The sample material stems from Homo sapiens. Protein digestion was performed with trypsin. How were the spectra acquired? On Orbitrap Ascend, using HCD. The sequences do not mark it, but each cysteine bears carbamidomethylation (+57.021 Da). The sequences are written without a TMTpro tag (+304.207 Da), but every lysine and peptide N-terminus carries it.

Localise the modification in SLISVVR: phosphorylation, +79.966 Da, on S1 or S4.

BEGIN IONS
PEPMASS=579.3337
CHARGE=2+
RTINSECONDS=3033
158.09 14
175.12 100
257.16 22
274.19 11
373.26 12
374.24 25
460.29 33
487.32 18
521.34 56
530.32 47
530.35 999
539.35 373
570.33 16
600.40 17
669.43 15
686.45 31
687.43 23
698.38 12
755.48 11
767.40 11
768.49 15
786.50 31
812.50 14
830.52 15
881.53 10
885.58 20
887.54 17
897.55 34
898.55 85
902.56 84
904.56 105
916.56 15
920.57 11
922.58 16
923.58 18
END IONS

S1 carries the modification: S[Phospho]LISVVR. Compatible with y4 at 460.29, y6 at 686.45 and b3 at 698.38: S1. Not compatible: S4.

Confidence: almost certain, 99%
Annotated peaks: 530.35: precursor-H3PO4(2+); 175.12: y1; 460.29: y4; 686.45: y6; 786.50: b5-H3PO4; 687.43: b4-H3PO4; 257.16: y2-NH3; 885.58: b6-H3PO4; 487.32: b2-H3PO4; 600.40: b3-H3PO4; 570.33: precursor-H2O(2+); 669.43: y6-NH3; 158.09: y1-NH3; 373.26: y3; 698.38: b3; 767.40: b4-H2O; 274.19: y2